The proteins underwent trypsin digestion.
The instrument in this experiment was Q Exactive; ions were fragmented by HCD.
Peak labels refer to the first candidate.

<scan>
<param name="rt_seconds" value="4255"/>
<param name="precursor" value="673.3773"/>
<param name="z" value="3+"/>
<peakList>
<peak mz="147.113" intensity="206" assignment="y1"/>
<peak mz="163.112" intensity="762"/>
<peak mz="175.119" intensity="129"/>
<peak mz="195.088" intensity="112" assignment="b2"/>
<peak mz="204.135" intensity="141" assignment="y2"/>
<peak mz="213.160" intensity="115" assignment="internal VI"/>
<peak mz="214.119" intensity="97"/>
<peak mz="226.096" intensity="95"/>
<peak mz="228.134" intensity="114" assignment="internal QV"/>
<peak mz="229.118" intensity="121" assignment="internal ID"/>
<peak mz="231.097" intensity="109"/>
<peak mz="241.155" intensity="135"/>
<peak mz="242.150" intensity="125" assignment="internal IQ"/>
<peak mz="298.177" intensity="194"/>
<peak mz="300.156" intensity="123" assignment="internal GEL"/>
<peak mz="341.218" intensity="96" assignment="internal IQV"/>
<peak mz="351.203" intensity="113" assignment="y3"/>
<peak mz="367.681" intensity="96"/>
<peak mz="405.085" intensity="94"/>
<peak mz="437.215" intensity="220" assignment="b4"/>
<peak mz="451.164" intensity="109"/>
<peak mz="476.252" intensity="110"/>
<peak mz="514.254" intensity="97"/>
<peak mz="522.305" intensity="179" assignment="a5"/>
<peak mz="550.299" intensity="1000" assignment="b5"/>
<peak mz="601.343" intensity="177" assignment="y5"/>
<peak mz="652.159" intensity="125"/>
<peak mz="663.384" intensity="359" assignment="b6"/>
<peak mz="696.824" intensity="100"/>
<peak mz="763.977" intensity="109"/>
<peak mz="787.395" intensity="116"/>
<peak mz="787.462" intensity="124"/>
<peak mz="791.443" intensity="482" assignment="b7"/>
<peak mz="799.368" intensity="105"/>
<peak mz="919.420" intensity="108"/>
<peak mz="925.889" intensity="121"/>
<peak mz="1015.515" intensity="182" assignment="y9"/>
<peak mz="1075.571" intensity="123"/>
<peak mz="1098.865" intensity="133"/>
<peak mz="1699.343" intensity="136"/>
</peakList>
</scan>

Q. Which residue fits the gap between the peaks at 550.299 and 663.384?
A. The spacing comes out at 113.085. That corresponds to leucine or isoleucine (L/I), residue mass 113.084.

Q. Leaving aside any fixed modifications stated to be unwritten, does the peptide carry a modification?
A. Negative.

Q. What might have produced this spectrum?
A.
1) HGELIIQVIDAVEHLFGK (prob. 99%)

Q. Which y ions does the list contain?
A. y1, y2, y3, y5 and y9.